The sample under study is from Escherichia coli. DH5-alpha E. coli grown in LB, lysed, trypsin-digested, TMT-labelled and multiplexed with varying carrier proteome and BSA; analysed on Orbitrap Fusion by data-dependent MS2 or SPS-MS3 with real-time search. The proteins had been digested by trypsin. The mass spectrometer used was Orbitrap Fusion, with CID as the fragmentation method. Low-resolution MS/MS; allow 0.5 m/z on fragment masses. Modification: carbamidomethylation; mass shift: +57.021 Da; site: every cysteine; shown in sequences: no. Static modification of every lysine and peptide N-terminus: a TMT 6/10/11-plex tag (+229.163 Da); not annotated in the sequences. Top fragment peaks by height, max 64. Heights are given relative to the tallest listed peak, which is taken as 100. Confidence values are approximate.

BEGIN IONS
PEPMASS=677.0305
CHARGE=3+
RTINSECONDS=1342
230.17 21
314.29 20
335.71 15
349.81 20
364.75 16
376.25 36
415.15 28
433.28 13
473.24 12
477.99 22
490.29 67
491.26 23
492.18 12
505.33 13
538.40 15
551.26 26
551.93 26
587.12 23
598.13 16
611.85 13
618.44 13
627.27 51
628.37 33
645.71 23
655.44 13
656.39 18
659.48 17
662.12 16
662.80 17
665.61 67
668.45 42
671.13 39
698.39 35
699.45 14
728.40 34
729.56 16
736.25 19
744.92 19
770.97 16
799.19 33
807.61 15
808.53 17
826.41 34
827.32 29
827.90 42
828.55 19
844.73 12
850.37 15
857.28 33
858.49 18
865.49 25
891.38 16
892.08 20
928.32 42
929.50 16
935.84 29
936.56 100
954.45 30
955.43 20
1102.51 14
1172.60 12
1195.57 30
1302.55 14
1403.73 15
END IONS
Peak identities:
314.29  y3++
349.81  b4++
364.75  y4++
376.25  y1+
415.15  b2+
473.24  y2-NH3+
477.99  b6++
490.29  y2+
491.26  y2+ isotope
538.40  y7++
551.26  b7++
627.27  y3+
671.13  prec-H2O+++
698.39  b4+
699.45  b4+ isotope
728.40  y4+
729.56  y4+ isotope
826.41  b5+
827.90  b12++
857.28  y5+
928.32  y6+
929.50  y6+ isotope
954.45  b6+
955.43  b6+ isotope
1172.60  b8+
Interpretation: ANPWQQFAETHNK
ID confidence: high
Monoisotopic mass: 2028.0583 Da
Matched intensity: 44%
Backbone bonds with an ion: 10 of 12
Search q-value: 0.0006
Protein: Small ribosomal subunit protein bS1 (rpsA, P0AG69)
Location: 351-363
Organism: Escherichia coli
Observed mass: 2028.070 Da